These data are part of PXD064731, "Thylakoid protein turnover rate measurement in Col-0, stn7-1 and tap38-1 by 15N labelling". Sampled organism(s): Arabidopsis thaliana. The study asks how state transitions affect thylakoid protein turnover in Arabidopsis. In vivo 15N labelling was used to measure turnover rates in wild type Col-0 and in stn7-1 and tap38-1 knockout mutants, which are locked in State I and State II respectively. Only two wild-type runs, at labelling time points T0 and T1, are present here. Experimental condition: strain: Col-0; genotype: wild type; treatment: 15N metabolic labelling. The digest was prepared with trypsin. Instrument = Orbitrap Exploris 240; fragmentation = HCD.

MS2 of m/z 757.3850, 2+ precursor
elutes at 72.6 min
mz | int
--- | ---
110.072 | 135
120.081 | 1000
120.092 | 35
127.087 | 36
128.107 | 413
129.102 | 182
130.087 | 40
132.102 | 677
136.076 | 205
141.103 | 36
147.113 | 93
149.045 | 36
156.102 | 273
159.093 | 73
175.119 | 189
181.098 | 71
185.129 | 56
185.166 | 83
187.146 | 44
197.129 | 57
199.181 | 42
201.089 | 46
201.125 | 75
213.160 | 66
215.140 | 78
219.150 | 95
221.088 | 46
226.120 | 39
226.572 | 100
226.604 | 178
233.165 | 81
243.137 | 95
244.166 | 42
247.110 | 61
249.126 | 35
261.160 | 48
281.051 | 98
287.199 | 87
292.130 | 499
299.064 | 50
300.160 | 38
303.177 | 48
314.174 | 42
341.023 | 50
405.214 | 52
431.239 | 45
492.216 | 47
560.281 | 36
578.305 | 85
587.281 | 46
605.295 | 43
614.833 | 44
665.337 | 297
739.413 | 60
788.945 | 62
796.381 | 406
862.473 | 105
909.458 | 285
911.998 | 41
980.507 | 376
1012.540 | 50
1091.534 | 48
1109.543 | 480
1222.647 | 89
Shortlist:
* SGFIEALMSFQQR | 99%
Mods: none | Calculated mass: 1512.7395 Da | Error: +10.5 ppm | Bonds covered: 10 of 12 | Protein match: Dehydrodolichyl diphosphate synthase 2 (At5g58770, Q56Y11) | Precursor neutral mass: 1512.755 Da | Stretches of unproven order: S1-F3
Peaks accounted for:
120.08: immonium F
292.13: b3
1109.54: y9
796.38: y6
980.51: y8
665.34: y5
909.46: y7
175.12: y1
243.14: IE internal
578.31: y4
233.17: FI-28 internal
215.14: IE-28 internal
185.13: AL internal
405.21: b4
1091.53: y9-18
261.16: FI internal
303.18: y2
201.09: EA internal
587.28: b6-18
431.24: y3
605.30: b6
314.17: IEA internal